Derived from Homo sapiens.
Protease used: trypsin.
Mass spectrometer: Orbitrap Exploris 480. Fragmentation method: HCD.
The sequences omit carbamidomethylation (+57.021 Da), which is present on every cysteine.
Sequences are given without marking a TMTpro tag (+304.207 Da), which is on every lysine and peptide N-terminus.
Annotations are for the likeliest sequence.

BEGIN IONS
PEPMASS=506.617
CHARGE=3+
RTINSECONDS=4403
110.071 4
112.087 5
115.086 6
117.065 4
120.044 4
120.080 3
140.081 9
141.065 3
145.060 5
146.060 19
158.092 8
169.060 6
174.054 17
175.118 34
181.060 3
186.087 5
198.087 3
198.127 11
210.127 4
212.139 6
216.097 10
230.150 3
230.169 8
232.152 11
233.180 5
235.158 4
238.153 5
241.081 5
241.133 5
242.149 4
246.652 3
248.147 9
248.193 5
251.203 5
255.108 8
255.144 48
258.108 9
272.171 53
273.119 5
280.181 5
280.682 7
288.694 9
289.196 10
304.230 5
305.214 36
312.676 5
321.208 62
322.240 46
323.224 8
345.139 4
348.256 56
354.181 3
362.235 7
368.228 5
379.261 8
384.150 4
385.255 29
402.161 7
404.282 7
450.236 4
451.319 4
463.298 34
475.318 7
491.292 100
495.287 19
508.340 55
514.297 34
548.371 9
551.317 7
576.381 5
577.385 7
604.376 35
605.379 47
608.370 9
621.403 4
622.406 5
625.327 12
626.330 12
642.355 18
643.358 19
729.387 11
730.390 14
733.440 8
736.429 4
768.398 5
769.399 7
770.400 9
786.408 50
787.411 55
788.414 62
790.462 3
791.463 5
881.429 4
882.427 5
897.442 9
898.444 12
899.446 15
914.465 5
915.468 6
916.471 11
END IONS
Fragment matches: imm(R-NH3) at 112.087, y1-NH3 at 158.092, y1 at 175.118, int. QGS-H2O at 255.108, y2-NH3 at 255.144, y2 at 272.171, int. QGS at 273.119, intact tag at 305.214, y5-H2O(2+) at 312.676, int. SQE at 345.139, y3-NH3 at 368.228, y3 at 385.255, int. GSQE at 402.161, a1 at 463.298, b1 at 491.292, y4 at 514.297, a2 at 576.381, b2 at 604.376, y5-NH3 at 625.327, y5 at 642.355, y6 at 729.387, y7-H2O at 768.398, y7 at 786.408, y8-NH3 at 897.442, y8 at 914.465
Assignment: WLQGSQELPR (confidence 0.99)
Molecular formula: C62[13C]7H109N17[15N]2O19 | Bond coverage: 9 of 9 | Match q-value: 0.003 | Residues the ladder does not order: none